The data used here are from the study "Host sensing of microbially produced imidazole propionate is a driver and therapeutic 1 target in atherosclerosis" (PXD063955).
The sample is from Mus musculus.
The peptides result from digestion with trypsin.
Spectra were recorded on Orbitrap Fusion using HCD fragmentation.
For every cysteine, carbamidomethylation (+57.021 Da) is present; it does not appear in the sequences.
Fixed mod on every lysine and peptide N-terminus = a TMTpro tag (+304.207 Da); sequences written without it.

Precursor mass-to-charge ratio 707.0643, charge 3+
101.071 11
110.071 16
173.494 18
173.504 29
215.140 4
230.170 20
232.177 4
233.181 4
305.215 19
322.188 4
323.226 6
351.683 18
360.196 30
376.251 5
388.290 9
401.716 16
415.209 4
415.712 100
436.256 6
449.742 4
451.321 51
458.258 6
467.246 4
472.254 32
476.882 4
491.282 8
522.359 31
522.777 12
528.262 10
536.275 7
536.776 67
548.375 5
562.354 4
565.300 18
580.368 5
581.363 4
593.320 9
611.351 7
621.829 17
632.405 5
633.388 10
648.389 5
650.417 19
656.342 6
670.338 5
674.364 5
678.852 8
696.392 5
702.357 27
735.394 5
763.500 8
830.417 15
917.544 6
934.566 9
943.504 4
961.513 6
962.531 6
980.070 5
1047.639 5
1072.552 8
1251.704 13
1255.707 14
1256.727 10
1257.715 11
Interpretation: MEHQLELGNLQAK
Confidence: very high
Other possibilities: none
Mods: only the fixed ones; Theoretical neutral mass: 2118.1753 Da; Precursor mass error: -2.0 ppm; Share of listed intensity explained: 63%; Backbone bonds with an ion: 12 of 12; Residues the ladder does not order: none
Fragment matches:
101.071 11 Q immonium
110.071 16 H immonium
173.494 18 unassigned
173.504 29 unassigned
215.140 4 unassigned
230.170 20 unassigned
232.177 4 unassigned
233.181 4 unassigned
305.215 19 whole tag
322.188 4 unassigned
323.226 6 unassigned
351.683 18 b3++
360.196 30 unassigned
376.251 5 unassigned
388.290 9 unassigned
401.716 16 unassigned
415.209 4 unassigned
415.712 100 b4++
436.256 6 b1
449.742 4 unassigned
451.321 51 y1
458.258 6 unassigned
467.246 4 unassigned
472.254 32 b5++
476.882 4 unassigned
491.282 8 unassigned
522.359 31 y2
522.777 12 unassigned
528.262 10 b6-NH3++
536.275 7 unassigned
536.776 67 b6++
548.375 5 unassigned
562.354 4 unassigned
565.300 18 b2
580.368 5 unassigned
581.363 4 unassigned
593.320 9 b7++
611.351 7 unassigned
621.829 17 b8++
632.405 5 y3-H2O
633.388 10 y3-NH3
648.389 5 unassigned
650.417 19 y3
656.342 6 unassigned
670.338 5 b9-NH3++
674.364 5 a3
678.852 8 b9++
696.392 5 unassigned
702.357 27 b3
735.394 5 b10++
763.500 8 y4
830.417 15 b4
917.544 6 y6-NH3
934.566 9 y6
943.504 4 b5
961.513 6 unassigned
962.531 6 unassigned
980.070 5 unassigned
1047.639 5 unassigned
1072.552 8 b6
1251.704 13 unassigned
1255.707 14 unassigned
1256.727 10 unassigned
1257.715 11 unassigned